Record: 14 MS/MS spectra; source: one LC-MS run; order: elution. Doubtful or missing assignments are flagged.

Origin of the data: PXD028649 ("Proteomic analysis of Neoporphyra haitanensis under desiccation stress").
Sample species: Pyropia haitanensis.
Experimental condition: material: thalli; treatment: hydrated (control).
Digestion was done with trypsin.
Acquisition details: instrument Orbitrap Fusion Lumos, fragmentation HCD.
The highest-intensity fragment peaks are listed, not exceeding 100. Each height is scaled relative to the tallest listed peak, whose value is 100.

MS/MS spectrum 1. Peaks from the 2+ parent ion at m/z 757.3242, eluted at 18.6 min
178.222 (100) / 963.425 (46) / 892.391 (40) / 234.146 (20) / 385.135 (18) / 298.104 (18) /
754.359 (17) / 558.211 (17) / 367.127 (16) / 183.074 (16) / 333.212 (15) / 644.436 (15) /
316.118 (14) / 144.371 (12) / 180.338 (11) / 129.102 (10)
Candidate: EADSFADEDAEVSK via the M+1 peak, 90%
Bond coverage: 5 of 13; Stretches of unproven order: E1-D3, S4-F5, D7-E11, S13-K14
Ion assignments: 129.102 = y1-H2O | 183.074 = b2-H2O | 234.146 = y2 | 298.104 = b3-H2O | 316.118 = b3 | 333.212 = y3 | 385.135 = b4-H2O | 892.391 = y8 | 963.425 = y9

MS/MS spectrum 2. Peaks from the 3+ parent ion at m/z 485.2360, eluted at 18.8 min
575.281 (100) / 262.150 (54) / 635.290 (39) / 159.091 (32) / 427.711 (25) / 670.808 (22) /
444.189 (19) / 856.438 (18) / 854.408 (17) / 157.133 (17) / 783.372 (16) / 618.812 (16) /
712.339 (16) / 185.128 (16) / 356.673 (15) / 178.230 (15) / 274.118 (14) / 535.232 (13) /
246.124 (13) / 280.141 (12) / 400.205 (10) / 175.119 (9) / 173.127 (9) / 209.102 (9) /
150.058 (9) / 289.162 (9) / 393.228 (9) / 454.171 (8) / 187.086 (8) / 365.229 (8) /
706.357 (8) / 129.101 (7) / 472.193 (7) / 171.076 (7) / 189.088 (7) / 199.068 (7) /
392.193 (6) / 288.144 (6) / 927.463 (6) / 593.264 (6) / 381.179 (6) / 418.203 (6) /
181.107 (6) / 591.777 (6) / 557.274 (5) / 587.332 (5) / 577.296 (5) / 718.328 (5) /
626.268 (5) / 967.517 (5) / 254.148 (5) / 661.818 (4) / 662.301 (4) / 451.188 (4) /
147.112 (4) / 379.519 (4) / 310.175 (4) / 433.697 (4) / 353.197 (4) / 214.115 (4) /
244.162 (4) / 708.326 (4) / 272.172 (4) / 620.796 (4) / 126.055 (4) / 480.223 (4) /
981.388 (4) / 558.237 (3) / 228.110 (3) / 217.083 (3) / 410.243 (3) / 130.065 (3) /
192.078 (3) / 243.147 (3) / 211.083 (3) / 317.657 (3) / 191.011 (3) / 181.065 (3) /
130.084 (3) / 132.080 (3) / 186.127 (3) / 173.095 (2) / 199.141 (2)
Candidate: LASIGVENTEENR + a sodium ion in place of a proton (+21.982 Da) (site open), 90%
Ion assignments: 157.133 = a2 | 175.119 = y1 | 185.128 = b2 | 244.162 = a3 | 254.148 = b3-H2O | 289.162 = y2 | 418.203 = y3 | 535.232 = y9++ | 591.777 = y10++ | 635.290 = y11++ | 662.301 = y12-NH3++ | 670.808 = y12++

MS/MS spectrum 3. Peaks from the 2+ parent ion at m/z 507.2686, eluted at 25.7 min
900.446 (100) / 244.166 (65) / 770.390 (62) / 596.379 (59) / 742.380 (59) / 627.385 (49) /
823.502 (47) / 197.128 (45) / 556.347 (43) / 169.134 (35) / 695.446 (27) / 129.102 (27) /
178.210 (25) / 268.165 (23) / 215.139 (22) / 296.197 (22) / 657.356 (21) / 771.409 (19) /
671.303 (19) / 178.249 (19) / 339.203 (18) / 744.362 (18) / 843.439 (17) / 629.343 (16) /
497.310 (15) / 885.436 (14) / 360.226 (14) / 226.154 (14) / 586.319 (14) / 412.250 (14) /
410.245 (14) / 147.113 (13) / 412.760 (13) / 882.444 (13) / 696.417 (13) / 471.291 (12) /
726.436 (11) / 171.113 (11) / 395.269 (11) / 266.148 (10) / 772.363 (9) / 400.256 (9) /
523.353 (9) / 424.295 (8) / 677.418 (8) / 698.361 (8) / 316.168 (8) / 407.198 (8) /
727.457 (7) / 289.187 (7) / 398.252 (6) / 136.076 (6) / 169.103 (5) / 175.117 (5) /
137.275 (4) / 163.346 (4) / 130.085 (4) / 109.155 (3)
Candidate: IGVDYTVPK with a sodium ion in place of a proton (+21.982 Da) (unlocalised), 90%
Ion assignments: 129.102 = y1-H2O | 130.085 = y1-NH3 | 136.076 = imm. Y | 147.113 = y1 | 171.113 = b2 | 226.154 = y2-H2O | 244.166 = y2 | 407.198 = b4 | 671.303 = b6 | 744.362 = y6 | 843.439 = y7 | 882.444 = y8-H2O | 900.446 = y8

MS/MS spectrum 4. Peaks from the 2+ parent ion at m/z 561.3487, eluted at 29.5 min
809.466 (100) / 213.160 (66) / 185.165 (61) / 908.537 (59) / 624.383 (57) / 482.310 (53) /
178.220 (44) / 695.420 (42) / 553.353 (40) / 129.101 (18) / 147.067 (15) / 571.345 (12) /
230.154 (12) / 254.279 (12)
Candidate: VLVNAAAPLPR via the M+1 peak, 99%
Bond coverage: 6 of 10; Stretches of unproven order: V1-L2, P8-R11
Ion assignments: 185.165 = a2 | 213.160 = b2 | 482.310 = y4 | 553.353 = y5 | 624.383 = y6 | 695.420 = y7 | 809.466 = y8 | 908.537 = y9

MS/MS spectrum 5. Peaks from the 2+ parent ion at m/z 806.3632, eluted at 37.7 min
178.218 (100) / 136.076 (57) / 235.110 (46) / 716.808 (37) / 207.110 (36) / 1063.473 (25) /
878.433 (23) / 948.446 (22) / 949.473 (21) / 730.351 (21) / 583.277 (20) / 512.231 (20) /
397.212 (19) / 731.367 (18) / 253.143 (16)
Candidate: YAADQDAFFADYSK, 90%
Bond coverage: 7 of 13; Stretches of unproven order: Y1-A2, A3-Q5, A7-F8, Y12-K14
Ion assignments: 136.076 = imm. Y | 207.110 = a2 | 235.110 = b2 | 397.212 = y3 | 512.231 = y4 | 583.277 = y5 | 730.351 = y6 | 948.446 = y8 | 1063.473 = y9

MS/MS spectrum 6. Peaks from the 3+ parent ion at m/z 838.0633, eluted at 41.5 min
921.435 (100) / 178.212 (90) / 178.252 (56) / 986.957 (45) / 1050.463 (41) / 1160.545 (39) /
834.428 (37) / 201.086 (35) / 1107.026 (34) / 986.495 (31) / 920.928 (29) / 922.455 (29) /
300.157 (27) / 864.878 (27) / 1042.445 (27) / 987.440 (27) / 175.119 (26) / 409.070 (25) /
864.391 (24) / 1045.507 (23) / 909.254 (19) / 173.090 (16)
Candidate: AEVIQMLGENAEANVSGSNTTQAR, carrying a sodium ion in place of a proton (+21.982 Da) at an undetermined site, 40%
Ion assignments: 173.090 = a2 | 175.119 = y1 | 201.086 = b2 | 300.157 = b3 | 864.391 = y17++ | 920.928 = y18++ | 921.435 = y9 | 1050.463 = y20++ | 1107.026 = y21++ | 1160.545 = b11-H2O

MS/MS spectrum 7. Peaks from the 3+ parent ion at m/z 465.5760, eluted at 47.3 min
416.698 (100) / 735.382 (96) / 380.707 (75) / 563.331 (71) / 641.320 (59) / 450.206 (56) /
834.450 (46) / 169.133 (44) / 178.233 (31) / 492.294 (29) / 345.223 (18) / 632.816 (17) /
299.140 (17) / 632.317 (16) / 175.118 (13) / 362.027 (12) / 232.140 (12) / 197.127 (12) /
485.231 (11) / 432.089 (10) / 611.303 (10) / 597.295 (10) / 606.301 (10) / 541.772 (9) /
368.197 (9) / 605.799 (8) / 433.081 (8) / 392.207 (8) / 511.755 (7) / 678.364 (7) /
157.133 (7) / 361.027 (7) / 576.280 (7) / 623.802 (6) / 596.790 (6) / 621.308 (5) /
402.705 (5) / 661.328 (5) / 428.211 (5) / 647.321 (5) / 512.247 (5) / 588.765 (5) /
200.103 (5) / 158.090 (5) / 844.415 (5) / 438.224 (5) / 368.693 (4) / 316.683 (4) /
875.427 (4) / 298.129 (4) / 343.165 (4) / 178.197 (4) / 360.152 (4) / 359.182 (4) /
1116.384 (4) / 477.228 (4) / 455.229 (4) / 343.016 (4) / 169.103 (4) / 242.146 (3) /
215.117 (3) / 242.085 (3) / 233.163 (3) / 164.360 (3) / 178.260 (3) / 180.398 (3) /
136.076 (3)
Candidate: unassigned

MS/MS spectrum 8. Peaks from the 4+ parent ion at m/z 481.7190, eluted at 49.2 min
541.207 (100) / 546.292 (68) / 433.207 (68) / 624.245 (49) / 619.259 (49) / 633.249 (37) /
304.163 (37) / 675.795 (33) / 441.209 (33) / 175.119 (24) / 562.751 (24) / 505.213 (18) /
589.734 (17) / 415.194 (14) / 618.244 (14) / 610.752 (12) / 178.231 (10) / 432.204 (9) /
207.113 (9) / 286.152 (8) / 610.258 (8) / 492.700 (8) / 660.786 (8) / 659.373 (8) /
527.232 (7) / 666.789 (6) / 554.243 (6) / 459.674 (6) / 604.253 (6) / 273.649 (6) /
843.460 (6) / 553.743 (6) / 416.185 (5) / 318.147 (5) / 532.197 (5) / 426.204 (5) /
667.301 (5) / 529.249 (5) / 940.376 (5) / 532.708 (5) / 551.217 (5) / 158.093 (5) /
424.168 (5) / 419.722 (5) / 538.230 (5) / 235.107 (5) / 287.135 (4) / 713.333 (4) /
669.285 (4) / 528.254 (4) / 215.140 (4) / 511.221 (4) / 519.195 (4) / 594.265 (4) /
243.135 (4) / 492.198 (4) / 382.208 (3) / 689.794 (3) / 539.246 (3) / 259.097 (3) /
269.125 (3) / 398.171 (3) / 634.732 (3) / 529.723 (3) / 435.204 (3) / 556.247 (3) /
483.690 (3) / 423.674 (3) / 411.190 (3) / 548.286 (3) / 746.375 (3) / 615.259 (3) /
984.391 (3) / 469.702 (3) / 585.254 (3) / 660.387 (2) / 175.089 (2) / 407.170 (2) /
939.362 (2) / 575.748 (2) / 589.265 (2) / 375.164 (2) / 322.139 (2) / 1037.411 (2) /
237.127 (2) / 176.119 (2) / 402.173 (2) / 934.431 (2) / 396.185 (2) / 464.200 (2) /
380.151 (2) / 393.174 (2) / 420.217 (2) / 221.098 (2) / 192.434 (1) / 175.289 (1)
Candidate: YATYGMLAGDPSILEER with a calcium ion in place of two protons (+37.947 Da) (unlocalised), 90%
Ion assignments: 158.093 = y1-NH3 | 175.119 = y1 | 207.113 = a2 | 235.107 = b2 | 273.649 = y4++ | 286.152 = y2-H2O | 287.135 = y2-NH3 | 304.163 = y2 | 318.147 = b3-H2O | 322.139 = internal TYG | 415.194 = y3-H2O | 416.185 = y3-NH3 | 433.207 = y3 | 527.232 = y9++ | 538.230 = b5-H2O | 546.292 = y4 | 553.743 = y10-H2O++ | 554.243 = y10-NH3++ | 556.247 = b5 | 562.751 = y10++ | 659.373 = y5 | 713.333 = y13++ | 843.460 = y7

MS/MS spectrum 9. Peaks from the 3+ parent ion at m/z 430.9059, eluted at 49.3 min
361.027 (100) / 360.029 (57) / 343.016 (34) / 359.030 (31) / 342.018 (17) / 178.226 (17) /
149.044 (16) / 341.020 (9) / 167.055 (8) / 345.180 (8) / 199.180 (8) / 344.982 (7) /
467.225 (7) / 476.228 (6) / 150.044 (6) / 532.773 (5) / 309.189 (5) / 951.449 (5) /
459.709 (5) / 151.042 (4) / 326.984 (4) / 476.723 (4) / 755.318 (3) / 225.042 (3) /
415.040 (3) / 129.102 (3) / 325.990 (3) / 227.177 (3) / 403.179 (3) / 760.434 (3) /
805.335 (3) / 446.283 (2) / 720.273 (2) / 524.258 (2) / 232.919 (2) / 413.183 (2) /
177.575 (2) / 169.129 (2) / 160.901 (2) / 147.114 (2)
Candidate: IILPVDVVAADK with a calcium ion in place of two protons (+37.947 Da) (unlocalised), 35%
Ion assignments: 129.102 = y1-H2O | 147.114 = y1 | 199.180 = a2 | 227.177 = b2 | 467.225 = y9-H2O++ | 476.228 = y9++ | 524.258 = y10-NH3++ | 532.773 = y10++ | 755.318 = y7 | 951.449 = y9

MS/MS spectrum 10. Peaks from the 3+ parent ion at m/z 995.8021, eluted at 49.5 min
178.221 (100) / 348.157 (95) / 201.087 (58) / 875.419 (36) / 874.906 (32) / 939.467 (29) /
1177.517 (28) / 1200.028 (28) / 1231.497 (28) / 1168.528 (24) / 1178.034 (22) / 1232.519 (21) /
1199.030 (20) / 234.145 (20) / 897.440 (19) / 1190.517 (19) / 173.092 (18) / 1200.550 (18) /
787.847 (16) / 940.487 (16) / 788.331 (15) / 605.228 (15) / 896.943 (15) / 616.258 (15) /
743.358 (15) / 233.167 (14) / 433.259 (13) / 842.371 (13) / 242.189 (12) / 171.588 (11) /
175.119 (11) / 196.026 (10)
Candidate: AEFIKPYNDDPFVGNLSTPVSTSSFSK plus a calcium ion in place of two protons (+37.947 Da), site not determined, 40%
Ion assignments: 173.092 = a2 | 201.087 = b2 | 234.145 = y2 | 348.157 = b3 | 616.258 = b10++ | 743.358 = y7 | 787.847 = b13++ | 939.467 = y9 | 1190.517 = y22-NH3++ | 1199.030 = y22++ | 1231.497 = b10

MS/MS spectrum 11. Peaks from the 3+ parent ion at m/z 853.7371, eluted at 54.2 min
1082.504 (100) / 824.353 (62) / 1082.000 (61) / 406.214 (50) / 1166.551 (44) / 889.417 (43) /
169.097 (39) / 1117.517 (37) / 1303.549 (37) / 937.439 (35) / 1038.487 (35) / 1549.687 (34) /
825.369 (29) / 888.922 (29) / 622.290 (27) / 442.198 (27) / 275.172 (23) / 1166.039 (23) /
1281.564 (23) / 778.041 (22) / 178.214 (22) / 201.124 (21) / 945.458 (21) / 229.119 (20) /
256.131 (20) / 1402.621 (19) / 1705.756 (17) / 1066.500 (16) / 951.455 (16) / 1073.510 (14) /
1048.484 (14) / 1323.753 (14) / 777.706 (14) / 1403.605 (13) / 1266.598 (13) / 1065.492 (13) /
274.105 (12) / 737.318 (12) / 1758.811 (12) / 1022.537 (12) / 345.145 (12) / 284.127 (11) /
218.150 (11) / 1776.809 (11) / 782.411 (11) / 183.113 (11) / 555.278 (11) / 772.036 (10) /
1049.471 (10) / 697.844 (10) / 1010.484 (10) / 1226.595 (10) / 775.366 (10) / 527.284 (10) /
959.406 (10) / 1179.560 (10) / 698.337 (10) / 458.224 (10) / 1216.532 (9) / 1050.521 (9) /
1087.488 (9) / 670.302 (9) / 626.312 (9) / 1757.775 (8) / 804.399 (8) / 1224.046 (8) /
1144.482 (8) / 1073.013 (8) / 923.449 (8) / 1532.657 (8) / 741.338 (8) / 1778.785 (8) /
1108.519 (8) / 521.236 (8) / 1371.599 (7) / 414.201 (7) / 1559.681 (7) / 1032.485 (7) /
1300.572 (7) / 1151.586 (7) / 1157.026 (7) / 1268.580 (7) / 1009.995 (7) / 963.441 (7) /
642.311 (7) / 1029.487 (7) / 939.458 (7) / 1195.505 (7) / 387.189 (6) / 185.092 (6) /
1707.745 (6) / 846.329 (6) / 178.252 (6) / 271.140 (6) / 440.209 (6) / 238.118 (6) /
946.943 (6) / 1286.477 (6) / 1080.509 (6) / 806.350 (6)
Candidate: IDPASGEIAGVFVSEQLSDTDMGAK, carrying a sodium ion in place of a proton (+21.982 Da) at an undetermined site, 90%
Ion assignments: 169.097 = internal PA | 201.124 = a2 | 218.150 = y2 | 229.119 = b2 | 238.118 = internal PAS-H2O | 256.131 = internal PAS | 274.105 = internal SGE | 275.172 = y3 | 284.127 = internal DPA | 387.189 = internal SGEI | 406.214 = y4 | 442.198 = internal PASGE | 521.236 = y5 | 555.278 = internal PASGEI | 622.290 = y6 | 642.311 = a7 | 670.302 = b7 | 737.318 = y7 | 777.706 = y23+++ | 778.041 = y23+++ M+1 | 806.350 = y8-H2O | 824.353 = y8 | 888.922 = y17++ | 889.417 = y17++ M+1 | 937.439 = y9 | 945.458 = y18++ | 1029.487 = y20-H2O++ | 1038.487 = y20++ | 1065.492 = y10 | 1066.500 = y10 M+1 | 1073.013 = y21-H2O++ | 1073.510 = y21-H2O++ M+1 | 1082.000 = y21++ | 1082.504 = y21++ M+1 | 1108.519 = y22-H2O++ | 1117.517 = y22++ | 1157.026 = y23-H2O++ | 1166.039 = y23++ | 1216.532 = y11 | 1303.549 = y12 | 1402.621 = y13 | 1532.657 = y14-NH3 | 1549.687 = y14 | 1705.756 = y16 | 1758.811 = y17-H2O | 1776.809 = y17

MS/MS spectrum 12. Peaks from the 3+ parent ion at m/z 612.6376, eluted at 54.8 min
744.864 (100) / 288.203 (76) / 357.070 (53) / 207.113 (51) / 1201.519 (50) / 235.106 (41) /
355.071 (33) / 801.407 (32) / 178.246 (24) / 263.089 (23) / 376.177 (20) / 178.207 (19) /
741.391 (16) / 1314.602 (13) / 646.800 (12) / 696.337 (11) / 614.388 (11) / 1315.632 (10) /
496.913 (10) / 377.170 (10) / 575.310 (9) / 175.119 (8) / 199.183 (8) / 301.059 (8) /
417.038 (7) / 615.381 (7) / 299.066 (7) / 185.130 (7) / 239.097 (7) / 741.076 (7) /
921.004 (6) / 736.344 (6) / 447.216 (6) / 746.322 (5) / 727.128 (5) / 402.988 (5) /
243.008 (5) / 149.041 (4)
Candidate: AYLPVQESFGFTADLR and a sodium ion in place of a proton (+21.982 Da), position not fixed by the fragments, 40%
Ion assignments: 175.119 = y1 | 207.113 = a2 | 235.106 = b2 | 288.203 = y2 | 496.913 = y13+++ | 575.310 = y5 | 646.800 = y11++ | 696.337 = y12++ | 736.344 = y13-NH3++ | 744.864 = y13++ | 801.407 = y14++

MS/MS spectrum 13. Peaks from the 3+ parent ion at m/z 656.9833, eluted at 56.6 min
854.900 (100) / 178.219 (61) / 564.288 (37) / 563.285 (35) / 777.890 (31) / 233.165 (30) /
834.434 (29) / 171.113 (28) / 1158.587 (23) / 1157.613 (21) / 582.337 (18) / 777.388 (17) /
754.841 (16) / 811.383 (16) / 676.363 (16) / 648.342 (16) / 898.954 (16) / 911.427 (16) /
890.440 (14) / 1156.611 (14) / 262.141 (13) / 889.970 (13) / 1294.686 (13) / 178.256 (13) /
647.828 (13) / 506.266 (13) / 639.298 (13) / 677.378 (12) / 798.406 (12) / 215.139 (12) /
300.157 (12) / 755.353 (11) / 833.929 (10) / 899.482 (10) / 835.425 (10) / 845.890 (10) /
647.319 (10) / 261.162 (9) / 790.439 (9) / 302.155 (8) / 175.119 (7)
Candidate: FLSLTDGGAASETDFFIR with a sodium ion in place of a proton (+21.982 Da); the site is not settled, 40%
Ion assignments: 175.119 = y1 | 233.165 = a2 | 261.162 = b2 | 582.337 = y4 | 754.841 = y14++ | 798.406 = y6 | 811.383 = y15++ | 845.890 = y16-H2O++ | 854.900 = y16++ | 911.427 = y17++

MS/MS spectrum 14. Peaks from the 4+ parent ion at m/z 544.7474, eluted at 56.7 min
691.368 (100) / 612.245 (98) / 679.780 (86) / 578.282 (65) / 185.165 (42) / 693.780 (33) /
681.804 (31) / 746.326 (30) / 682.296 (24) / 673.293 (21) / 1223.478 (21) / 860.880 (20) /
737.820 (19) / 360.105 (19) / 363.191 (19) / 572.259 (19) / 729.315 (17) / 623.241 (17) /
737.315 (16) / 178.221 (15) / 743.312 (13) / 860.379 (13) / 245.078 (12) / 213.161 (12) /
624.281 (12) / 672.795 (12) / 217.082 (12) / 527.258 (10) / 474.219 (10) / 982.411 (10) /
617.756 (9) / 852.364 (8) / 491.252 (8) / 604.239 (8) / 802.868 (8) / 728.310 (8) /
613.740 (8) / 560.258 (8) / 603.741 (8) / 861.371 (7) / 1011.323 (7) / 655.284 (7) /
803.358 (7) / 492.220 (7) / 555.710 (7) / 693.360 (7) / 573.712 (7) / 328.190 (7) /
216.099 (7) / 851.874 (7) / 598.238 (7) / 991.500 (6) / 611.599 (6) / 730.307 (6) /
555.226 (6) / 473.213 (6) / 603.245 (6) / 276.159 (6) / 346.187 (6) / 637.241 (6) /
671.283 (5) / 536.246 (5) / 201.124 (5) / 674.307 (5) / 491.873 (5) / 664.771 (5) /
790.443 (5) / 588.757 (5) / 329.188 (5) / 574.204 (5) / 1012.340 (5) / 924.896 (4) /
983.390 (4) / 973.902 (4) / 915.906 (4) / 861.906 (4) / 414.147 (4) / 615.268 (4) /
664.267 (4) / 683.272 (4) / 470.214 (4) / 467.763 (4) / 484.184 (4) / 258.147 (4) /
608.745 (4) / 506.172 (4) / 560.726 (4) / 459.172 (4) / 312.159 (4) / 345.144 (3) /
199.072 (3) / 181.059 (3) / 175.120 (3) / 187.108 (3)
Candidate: unknown